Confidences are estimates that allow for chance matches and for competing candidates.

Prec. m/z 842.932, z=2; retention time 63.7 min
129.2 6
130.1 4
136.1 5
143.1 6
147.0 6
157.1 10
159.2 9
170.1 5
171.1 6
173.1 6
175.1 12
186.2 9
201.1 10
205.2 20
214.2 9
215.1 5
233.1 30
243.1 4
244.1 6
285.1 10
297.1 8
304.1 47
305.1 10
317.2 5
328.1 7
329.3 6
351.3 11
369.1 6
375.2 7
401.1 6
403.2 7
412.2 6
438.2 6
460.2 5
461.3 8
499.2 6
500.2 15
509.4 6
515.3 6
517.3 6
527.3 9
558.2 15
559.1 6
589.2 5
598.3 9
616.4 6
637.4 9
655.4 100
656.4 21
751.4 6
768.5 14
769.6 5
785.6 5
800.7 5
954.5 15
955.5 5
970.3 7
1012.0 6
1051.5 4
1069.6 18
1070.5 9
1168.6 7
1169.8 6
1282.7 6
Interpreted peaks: {"y1": 147.0, "y5": 461.3, "y6": 558.2, "y7": 655.4, "y8": 768.5, "y10": 954.5, "y11": 1069.6, "y12": 1168.6, "y13": 1282.7, "b2": 233.1, "b3": 304.1, "b4": 403.2, "b5": 517.3, "b6": 616.4, "y1-H2O": 129.2, "y2-NH3": 201.1, "y7-H2O": 637.4, "y8-NH3": 751.4, "y11-H2O": 1051.5, "b5-H2O": 499.2, "b5-NH3": 500.2, "b6-H2O": 598.3, "a2": 205.2, "a4": 375.2, "y6 isotope": 559.1, "y7 isotope": 656.4, "y8 isotope": 769.6, "y10 isotope": 955.5, "y11 isotope": 1070.5, "y12 isotope": 1169.8}
Likeliest peptide: TMAVNVDGELPPGVSAK
Probability: 99%
Close rivals: nothing close
Monoisotopic mass: 1683.8502 Da
Backbone bonds with an ion: 11 of 16
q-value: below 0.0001
Source protein: 3-isopropylmalate dehydratase large subunit (leuC, A0QUY9)
Organism: Mycolicibacterium smegmatis
Neutral mass: 1683.849 Da
Order not fixed by the main ion series: T1-M2, G8-E9, G13-A16

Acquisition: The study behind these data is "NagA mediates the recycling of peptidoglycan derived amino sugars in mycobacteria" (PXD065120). The sample material stems from Mycolicibacterium smegmatis. Experimental condition: material: whole cells; medium: Middlebrook 7H9; time: mid-exponential phase (OD600 0.8); genotype: wild type. Digestion protease: trypsin. These spectra were measured on Orbitrap Fusion. Low-resolution MS/MS; allow 0.5 m/z on fragment masses.